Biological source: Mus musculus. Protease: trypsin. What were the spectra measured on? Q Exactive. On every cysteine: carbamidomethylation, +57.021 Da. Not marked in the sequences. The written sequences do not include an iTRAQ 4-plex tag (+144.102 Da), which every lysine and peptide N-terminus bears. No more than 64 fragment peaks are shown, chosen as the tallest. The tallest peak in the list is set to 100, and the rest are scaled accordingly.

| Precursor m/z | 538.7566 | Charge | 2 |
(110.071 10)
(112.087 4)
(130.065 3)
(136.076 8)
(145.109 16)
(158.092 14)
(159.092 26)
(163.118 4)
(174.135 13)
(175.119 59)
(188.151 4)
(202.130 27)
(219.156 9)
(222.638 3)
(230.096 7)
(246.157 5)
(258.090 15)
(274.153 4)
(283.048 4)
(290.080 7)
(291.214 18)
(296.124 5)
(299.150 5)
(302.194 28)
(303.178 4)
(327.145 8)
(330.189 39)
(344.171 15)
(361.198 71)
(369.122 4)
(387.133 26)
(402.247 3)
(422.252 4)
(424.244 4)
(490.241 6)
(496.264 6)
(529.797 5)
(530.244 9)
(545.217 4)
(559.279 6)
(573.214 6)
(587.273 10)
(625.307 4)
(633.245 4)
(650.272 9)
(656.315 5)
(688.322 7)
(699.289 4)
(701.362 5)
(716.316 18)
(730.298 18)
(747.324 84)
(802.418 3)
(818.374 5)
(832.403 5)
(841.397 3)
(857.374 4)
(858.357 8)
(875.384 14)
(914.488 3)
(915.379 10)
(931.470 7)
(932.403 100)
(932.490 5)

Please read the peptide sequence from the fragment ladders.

Converting the precursor at m/z 538.7566 (2+) to neutral mass gives 1075.499 Da.

y ions, from the C-terminus, starting at water plus a proton (19.018):
y1 175.119: +156.101 = R
y2 361.198: +186.079 = W
y3 490.241: +129.043 = E
y4 650.272: +160.031 = C(+57.02)
y5 747.324: +97.052 = P
y6 875.384: +128.060 = Q
From the end of the y ladder to the whole peptide (MH+): 201.12 = G with the terminal +144.10

b series | from N-terminus | start H+ (1.007):
b1 202.130: +201.123 = G with the terminal +144.10
b2 330.189: +128.059 = Q
b4 587.273: +257.084 = maybe C(+57.02) + P, or E + Q; order not shown
b5 716.316: +129.043 = E
How far from the last b ion to MH+ minus water? 342.18 = maybe R + W; order not shown

Sequence matched: GQPCEWR (theoretical mass 1075.499 Da).

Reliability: secure, 99%
Interpreted peaks:
ion	m/z
y5	747.324
y2	361.198
y1	175.119
b2	330.189
a2	302.194
b1	202.130
W immonium	159.092
internal PCE	387.133
b5	716.316
y5-NH3	730.298
intact tag	145.109
internal PC	258.090
y2-NH3	344.171
y1-NH3	158.092
y6	875.384
a1	174.135
b4	587.273
y4	650.272
parent-NH3++	530.244
y6-NH3	858.357
a5	688.322
internal CE	290.080
internal PC-CO	230.096
y3	490.241
a4	559.279
internal PCEW	573.214
b5-NH3	699.289
R-NH3 immonium	112.087
internal PCE-H2O	369.122
y6-H2O	857.374
y4-NH3	633.245